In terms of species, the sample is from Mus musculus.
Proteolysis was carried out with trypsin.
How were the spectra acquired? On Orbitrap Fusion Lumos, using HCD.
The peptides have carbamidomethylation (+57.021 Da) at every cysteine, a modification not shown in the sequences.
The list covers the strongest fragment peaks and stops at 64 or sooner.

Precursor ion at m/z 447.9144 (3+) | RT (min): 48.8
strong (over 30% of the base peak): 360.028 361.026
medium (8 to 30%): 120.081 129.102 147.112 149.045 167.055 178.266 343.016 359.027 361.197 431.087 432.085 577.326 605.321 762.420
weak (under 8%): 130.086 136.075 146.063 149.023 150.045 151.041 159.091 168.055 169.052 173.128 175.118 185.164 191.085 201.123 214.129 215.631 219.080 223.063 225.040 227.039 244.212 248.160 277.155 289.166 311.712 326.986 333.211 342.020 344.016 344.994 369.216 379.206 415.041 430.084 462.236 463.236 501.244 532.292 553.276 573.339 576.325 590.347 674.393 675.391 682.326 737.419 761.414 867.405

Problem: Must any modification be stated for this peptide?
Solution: None.

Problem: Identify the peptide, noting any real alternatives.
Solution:
1. GRFPFFDKVTK (99%)

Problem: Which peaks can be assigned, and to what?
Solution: 120.081 [immonium F], 129.102 [y1-H2O], 130.086 [y1-NH3], 147.112 [y1], 214.129 [b2], 248.160 [y2], 361.197 [b3], 369.216 [y6 2+], 577.326 [a5], 590.347 [y5], 605.321 [b5], 737.419 [y6]

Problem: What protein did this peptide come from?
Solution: Cytochrome P450, family 2, subfamily c, polypeptide 67 (Cyp2c67, Q569X9), residues 98 to 108.

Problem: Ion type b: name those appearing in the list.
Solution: b2, b3 and b5.

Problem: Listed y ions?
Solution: y1, y2, y5 and y6.

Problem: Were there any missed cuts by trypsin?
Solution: Count: 2. Location: after R2 and K8.